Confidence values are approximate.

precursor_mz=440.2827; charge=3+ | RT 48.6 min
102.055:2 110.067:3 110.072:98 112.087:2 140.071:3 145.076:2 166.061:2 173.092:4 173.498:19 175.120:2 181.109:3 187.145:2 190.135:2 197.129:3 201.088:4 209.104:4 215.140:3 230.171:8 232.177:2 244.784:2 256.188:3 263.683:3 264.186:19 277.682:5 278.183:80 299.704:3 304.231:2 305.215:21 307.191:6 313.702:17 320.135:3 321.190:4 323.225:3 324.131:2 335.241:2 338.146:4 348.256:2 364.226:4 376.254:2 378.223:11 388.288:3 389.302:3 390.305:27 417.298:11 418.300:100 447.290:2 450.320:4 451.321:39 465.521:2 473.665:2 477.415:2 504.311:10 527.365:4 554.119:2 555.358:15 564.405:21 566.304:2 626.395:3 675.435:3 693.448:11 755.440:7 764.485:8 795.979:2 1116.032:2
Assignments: 102.055 = imm E, 112.087 = imm R-NH3, 187.145 = a(2)+, 197.129 = b(2)-H2O+, 215.140 = b(2)+, 278.183 = b(5)++, 305.215 = cleaved tag, 313.702 = b(6)++, 378.223 = b(7)++, 451.321 = y(1)+, 527.365 = a(5)+, 555.358 = b(5)+, 564.405 = y(2)+, 626.395 = b(6)+, 675.435 = y(3)-H2O+, 693.448 = y(3)+, 755.440 = b(7)+, 764.485 = y(4)+
Rank 1: LTARLAELK(+304.21) - 0.70 / LTARLEALK(+304.21) - 0.05

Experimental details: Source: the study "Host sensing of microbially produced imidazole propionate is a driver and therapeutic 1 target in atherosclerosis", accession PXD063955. In terms of species, the sample is from Mus musculus. Digestion: trypsin. Mass spectrometer Orbitrap Fusion, fragmentation HCD.